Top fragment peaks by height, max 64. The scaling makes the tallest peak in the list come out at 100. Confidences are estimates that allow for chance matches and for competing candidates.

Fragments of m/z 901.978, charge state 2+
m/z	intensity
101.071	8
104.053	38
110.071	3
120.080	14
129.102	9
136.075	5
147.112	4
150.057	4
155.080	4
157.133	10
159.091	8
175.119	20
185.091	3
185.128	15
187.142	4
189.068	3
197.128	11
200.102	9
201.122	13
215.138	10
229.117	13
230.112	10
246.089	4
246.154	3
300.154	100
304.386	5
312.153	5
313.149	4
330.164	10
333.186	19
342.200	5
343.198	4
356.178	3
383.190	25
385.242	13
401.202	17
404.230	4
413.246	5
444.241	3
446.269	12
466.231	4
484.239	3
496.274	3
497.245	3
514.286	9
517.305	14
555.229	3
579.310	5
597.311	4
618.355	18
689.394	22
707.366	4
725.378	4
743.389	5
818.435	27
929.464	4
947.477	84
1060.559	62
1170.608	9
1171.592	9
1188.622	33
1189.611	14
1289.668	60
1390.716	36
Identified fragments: no assignments
Candidate: no confident match

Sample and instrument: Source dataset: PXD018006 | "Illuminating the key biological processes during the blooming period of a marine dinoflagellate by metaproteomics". The sample material stems from Prorocentrum donghaiense. Conditions of this sample: material: cells (field phytoplankton); setting: coastal sea, dinoflagellate bloom area; extract: tryptic peptides, high-pH reversed-phase fraction. Digestion enzyme: trypsin. Spectra were recorded on Q Exactive HF using HCD fragmentation.